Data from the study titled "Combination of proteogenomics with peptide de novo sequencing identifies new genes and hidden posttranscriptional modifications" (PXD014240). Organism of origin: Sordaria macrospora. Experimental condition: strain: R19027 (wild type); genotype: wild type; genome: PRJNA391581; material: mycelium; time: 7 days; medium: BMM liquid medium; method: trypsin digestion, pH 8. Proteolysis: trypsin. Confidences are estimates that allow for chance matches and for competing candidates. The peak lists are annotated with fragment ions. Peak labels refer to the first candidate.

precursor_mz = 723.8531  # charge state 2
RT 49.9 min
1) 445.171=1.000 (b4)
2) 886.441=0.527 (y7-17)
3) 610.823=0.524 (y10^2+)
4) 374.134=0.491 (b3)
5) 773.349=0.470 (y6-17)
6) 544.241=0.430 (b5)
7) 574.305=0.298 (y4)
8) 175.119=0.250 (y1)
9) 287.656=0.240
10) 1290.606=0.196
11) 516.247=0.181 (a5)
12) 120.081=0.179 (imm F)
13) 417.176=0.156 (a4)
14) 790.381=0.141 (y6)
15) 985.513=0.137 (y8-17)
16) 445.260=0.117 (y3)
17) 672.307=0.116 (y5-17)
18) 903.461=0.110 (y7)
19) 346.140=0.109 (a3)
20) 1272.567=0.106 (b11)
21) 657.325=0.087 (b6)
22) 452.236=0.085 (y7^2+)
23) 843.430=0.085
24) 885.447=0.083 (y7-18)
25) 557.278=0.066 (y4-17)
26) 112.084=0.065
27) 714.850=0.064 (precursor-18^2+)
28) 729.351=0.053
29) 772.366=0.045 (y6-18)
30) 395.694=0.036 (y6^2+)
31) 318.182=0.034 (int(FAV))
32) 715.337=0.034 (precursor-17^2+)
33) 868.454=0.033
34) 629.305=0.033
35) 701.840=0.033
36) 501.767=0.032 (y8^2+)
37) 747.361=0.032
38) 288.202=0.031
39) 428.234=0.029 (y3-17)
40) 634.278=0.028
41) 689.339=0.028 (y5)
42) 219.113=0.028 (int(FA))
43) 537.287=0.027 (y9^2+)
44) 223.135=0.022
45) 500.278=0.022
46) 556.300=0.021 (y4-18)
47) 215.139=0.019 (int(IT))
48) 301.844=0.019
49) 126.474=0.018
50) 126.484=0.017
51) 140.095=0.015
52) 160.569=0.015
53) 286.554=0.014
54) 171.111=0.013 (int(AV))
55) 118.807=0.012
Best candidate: (pyro)-QDFAVITDENRR
Match probability: 99%
Other candidates: nothing close
Modified residues: cyclisation to pyroglutamate on the N-terminus
Chemical formula: C61H95N19O22
Mass error: +1.2 ppm
Share of listed intensity explained: 86%
Cleavages seen: 9 of 11
Protein match: Cystathionine beta-synthase (SMACR_05178, A0A8S8ZNP7)
Taxon: Sordaria macrospora
Stretches of unproven order: Q1-D2, N10-R11